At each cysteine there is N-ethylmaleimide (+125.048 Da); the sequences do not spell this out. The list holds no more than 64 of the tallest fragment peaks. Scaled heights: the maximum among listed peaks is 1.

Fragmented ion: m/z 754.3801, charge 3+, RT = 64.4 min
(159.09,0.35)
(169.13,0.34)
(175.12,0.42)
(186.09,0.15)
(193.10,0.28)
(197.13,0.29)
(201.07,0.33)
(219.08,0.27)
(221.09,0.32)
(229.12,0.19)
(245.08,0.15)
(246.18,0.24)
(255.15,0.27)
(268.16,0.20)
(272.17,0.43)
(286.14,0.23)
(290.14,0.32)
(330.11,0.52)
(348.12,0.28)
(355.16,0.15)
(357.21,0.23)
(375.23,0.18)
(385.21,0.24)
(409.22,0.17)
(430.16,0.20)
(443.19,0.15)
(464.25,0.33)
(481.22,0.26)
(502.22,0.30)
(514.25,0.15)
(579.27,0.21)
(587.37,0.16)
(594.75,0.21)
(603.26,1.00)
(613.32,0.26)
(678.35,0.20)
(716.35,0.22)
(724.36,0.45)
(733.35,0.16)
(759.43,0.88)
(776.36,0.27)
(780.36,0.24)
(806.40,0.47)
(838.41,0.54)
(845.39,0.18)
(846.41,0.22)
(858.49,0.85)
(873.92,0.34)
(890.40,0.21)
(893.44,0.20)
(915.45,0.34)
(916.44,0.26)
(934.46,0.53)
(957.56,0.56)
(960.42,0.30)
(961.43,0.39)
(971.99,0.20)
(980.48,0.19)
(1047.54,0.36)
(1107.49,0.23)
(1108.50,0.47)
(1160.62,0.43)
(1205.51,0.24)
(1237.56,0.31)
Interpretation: NGEKM(ox)SINAEDVVVGDLVEVK
Confidence: secure
PTMs: oxidation on M5
Molecular formula: C95H161N25O36S
Monoisotopic mass: 2260.1257 Da
Precursor mass error: -3.2 ppm
Intensity explained: 33%
Protein match: Sodium/potassium-transporting ATPase subunit alpha-1 (Atp1a1, P06685)
Matched peaks:
y2	246.18
internal GDL	286.14
y3-H2O	357.21
y3	375.23
internal VGDL	385.21
internal NAED	430.16
b9++	481.22
y5	587.37
b11-NH3++	594.75
b11++	603.26
y7	759.43
b7	776.36
b15++	780.36
y8	858.49
b8	890.40
y9	957.56
b9	961.43
b11	1205.51
Probable co-eluting peptide: LGVEFDEITPDDR, charge 2, m/z 753.36; its peaks: y1 175.12, y2 290.14, y4 502.22, y6 716.35, y7 845.39, y8 960.42, y9 1107.49

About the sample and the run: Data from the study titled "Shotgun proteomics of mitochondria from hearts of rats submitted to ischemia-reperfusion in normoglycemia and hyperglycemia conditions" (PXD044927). Taxonomy: Rattus norvegicus. Sample details: material: cardiac mitochondria; treatment: ex vivo ischemia-reperfusion; medium: hyperglycemic Krebs-Henseleit buffer. The peptides result from digestion with trypsin. Analysis was carried out on Q Exactive HF.